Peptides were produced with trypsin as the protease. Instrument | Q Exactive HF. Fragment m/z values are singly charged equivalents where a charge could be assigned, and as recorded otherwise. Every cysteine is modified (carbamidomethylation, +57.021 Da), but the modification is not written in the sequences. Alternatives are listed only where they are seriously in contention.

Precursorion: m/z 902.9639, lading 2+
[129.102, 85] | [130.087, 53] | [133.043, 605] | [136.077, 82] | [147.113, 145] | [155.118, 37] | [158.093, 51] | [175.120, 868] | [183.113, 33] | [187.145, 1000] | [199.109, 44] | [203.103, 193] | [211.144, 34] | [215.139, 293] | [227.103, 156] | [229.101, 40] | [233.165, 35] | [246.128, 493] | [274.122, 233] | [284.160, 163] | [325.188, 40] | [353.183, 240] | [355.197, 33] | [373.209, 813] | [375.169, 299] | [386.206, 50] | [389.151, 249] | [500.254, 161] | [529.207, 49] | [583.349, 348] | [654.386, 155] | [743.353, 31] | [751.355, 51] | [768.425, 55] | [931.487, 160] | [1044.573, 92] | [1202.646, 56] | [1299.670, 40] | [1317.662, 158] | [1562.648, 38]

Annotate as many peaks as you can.
147.11: y1 +K | 373.21: y3 +PE | 583.35: y5 +PL | 654.39: y6 +A | 768.43: y7 +N | 931.49: y8 +Y | 1044.57: y9 +L | 1202.65: y11 +GT | 1317.66: y12 +D | 215.14: b2 +TI | 375.17: b3 +C | 129.10: y1-H2O | 130.09: y1-NH3 | 355.20: y3-H2O | 1299.67: y12-H2O | 187.15: a2 | 199.11: int PE-CO | 211.14: int PL | 227.10: int PE | 246.13: int IC-CO | 274.12: int IC | 389.15: int CLD | 133.04: Imm-C(cam) | 136.08: Imm-Y

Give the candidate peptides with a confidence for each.
TICLDGTLYNAPLPEK
Match confidence: 0.99
Alternatives: n/a

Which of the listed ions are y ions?
y1, y3, y5, y6, y7, y8, y9, y11 and y12.

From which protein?
S-adenosyl-L-methionine-dependent methyltransferase (SMACR_09840, A0A8S8Z961), residues 65 to 80.

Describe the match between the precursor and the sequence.
The error is +3.1 ppm, given a calculated m/z of 902.9611.

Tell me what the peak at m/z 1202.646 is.
Peak at m/z 1202.646, assigned y11: the last 11 residues (GTLYNAPLPEK), charge 1+.